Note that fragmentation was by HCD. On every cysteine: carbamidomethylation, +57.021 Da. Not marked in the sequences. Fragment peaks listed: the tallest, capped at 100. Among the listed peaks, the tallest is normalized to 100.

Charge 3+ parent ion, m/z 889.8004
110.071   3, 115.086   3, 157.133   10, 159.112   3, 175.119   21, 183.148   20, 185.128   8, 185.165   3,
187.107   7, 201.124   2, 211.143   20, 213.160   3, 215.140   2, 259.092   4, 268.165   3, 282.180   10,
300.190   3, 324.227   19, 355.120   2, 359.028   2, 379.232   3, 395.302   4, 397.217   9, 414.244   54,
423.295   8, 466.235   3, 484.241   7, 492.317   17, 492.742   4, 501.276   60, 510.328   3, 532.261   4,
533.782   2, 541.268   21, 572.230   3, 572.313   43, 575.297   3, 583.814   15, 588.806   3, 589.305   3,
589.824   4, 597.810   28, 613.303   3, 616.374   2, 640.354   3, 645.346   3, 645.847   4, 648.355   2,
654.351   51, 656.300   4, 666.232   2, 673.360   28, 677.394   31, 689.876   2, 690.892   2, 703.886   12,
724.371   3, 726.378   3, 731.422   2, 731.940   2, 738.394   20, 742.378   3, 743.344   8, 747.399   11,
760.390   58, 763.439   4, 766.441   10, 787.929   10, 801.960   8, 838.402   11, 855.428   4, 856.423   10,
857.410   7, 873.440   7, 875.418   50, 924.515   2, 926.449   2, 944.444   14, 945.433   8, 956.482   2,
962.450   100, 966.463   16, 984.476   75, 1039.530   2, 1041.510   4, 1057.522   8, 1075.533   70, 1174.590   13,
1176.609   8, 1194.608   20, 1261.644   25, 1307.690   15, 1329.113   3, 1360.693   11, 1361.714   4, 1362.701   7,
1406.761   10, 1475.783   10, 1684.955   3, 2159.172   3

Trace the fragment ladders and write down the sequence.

Charge 3+ and m/z 889.8004 put the neutral mass of the precursor at 2666.379 Da.

Series: y; read from: C-terminus; start: water plus a proton (19.018):
y1 175.119: +156.101 = R
y? 414.244: +239.125 = a gap of unknown composition
y? 501.276: +87.032 = S
y? 572.313: +71.037 = A
y? 673.360: +101.047 = T
y? 760.390: +87.030 = S
y? 875.418: +115.028 = D
y? 962.450: +87.032 = S
y? 1075.533: +113.083 = L/I
y? 1174.590: +99.057 = V
y? 1360.693: +186.103 = a gap that could be S + V
Intact peptide (MH+) less the final y ion: 1306.69 = a gap of unknown composition

Start at 1.007 (a proton) and follow the b series from the N-terminus:
b2 259.092: +258.085 = a gap consistent with E + E
b? 656.300: +397.208 = a gap of unknown composition
b? 856.423: +200.123 = a gap that could be L/I + S, or T + V
b? 984.476: +128.053 = Q
b? 1194.608: +210.132 = a gap that could be L/I + P
b? 1307.690: +113.082 = L/I
b? 1406.761: +99.071 = V

b 1406.761 plus y 1174.590 differs from the neutral mass plus two protons by 87.04 = S

Reading, N- to C-terminus: {258.085}{397.208}{200.123}Q{210.132}LVSVLSDSTAS{239.125}R (unresolved stretches are given as masses). L is written for L/I.

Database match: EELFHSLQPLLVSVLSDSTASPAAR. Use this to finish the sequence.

258.085 = EE (calculated 258.085)
397.208 = LFH (calculated 397.211)
200.123 = SL (calculated 200.116)
210.132 = PL (calculated 210.137)
239.125 = PAA (calculated 239.127)
The whole peptide comes to 2666.392 Da, against 2666.379 measured.

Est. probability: 0.99
Interpreted peaks: 175.119 [y1], 414.244 [y4], 501.276 [y5], 572.313 [y6], 673.360 [y7], 760.390 [y8], 875.418 [y9], 962.450 [y10], 1075.533 [y11], 1174.590 [y12], 1261.644 [y13], 1360.693 [y14], 259.092 [b2], 656.300 [b5], 856.423 [b7], 984.476 [b8], 492.742 [b8 2+], 541.268 [b9 2+], 1194.608 [b10], 597.810 [b10 2+], 1307.690 [b11], 654.351 [b11 2+], 1406.761 [b12], 703.886 [b12 2+], 747.399 [b13 2+], 397.217 [y4-NH3], 742.378 [y8-H2O], 857.410 [y9-H2O], 944.444 [y10-H2O], 945.433 [y10-NH3], 1057.522 [y11-H2O], 838.402 [b7-H2O], 966.463 [b8-H2O], 532.261 [b9-H2O 2+], 1176.609 [b10-H2O], 588.806 [b10-H2O 2+], 645.346 [b11-H2O 2+], 1475.783 [b13-H2O], 738.394 [b13-H2O 2+], 787.929 [b14-H2O 2+], 1039.530 [b19-H2O 2+], 956.482 [a8], 159.112 [int(VS-CO)], 183.148 [int(PL-CO)], 185.165 [int(LV-CO)], 187.107 [int(VS)], 201.124 [int(SL)], 211.143 [int(PL)], 213.160 [int(LV)], 282.180 [int(LVS-H2O)], 300.190 [int(LVS)], 324.227 [int(PLL)], 423.295 [int(PLLV)], 466.235 [int(HSLQ)], 510.328 [int(PLLVS)], 110.071 [immonium H], 589.305 [b10-H2O 2+ 13C], 645.847 [b11-H2O 2+ 13C]